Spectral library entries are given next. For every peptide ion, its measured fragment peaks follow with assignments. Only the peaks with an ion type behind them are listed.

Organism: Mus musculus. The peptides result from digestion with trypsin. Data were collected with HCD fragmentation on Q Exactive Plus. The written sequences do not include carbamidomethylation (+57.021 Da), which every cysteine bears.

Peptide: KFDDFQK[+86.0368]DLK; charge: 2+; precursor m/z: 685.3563
m/z 101.107 (I 6.2) [a1] | m/z 120.081 (I 14.0) [imm(F)] | m/z 129.103 (I 100.0) [y1-H2O] | m/z 130.087 (I 15.2) [y1-NH3] | m/z 147.113 (I 24.2) [y1]
m/z 258.161 (I 6.7) [b2-H2O] | m/z 260.198 (I 27.6) [y2] | m/z 276.171 (I 7.7) [b2] | m/z 330.167 (I 8.5) [int(K[+86.0368]D)] | m/z 373.187 (I 5.5) [b3-H2O]
m/z 375.224 (I 9.4) [y3] | m/z 378.130 (I 5.1) [int(FDD)] | m/z 443.253 (I 5.2) [int(K[+86.0368]DL)] | m/z 458.226 (I 9.3) [int(QK[+86.0368]D)] | m/z 488.220 (I 6.4) [b4-H2O]
m/z 490.270 (I 5.7) [int(FQK[+86.0368])] | m/z 506.230 (I 16.0) [b4] | m/z 589.357 (I 20.8) [y4] | m/z 605.298 (I 8.8) [int(DFQK[+86.0368])] | m/z 700.390 (I 7.1) [y5-NH3]
m/z 717.418 (I 8.7) [y5] | m/z 781.354 (I 6.7) [b6] | m/z 864.487 (I 40.1) [y6] | m/z 979.510 (I 25.3) [y7] | m/z 1094.538 (I 25.6) [y8]
m/z 1110.522 (I 11.6) [b8] | m/z 1223.605 (I 5.9) [b9] | m/z 1241.608 (I 25.2) [y9]
Confidence in the match: very likely

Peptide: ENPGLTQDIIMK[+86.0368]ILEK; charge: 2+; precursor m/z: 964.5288
m/z 129.102 (I 18.1) [y1-H2O] | m/z 147.113 (I 29.6) [y1] | m/z 155.082 (I 100.0) [int(PG)] | m/z 226.083 (I 29.4) [b2-H2O] | m/z 244.094 (I 43.0) [b2]
m/z 258.147 (I 23.3) [y2-H2O] | m/z 268.167 (I 57.2) [int(PGL)] | m/z 276.157 (I 28.8) [y2] | m/z 323.136 (I 22.1) [b3-H2O] | m/z 345.143 (I 23.6) [int(TQD)]
m/z 346.181 (I 20.9) [int(MK[+86.0368])] | m/z 369.215 (I 18.2) [int(PGLT)] | m/z 380.157 (I 39.3) [b4-H2O] | m/z 381.139 (I 33.6) [b4-NH3] | m/z 389.240 (I 52.1) [y3]
m/z 398.169 (I 21.9) [b4] | m/z 458.228 (I 19.5) [int(LTQD)] | m/z 459.267 (I 36.8) [int(IMK[+86.0368])] | m/z 497.275 (I 13.5) [int(PGLTQ)] | m/z 502.325 (I 42.2) [y4]
m/z 572.347 (I 19.9) [int(IIMK[+86.0368])] | m/z 594.292 (I 18.7) [b6-H2O] | m/z 612.302 (I 41.5) [b6] | m/z 716.461 (I 34.6) [y5] | m/z 842.990 (I 15.3) [y14²⁺]
m/z 847.500 (I 42.6) [y6] | m/z 960.579 (I 37.2) [y7] | m/z 1073.667 (I 21.9) [y8] | m/z 1188.693 (I 29.8) [y9] | m/z 1299.727 (I 14.2) [y10-NH3]
m/z 1316.767 (I 19.5) [y10] | m/z 1417.792 (I 31.0) [y11]
Confidence in the match: very likely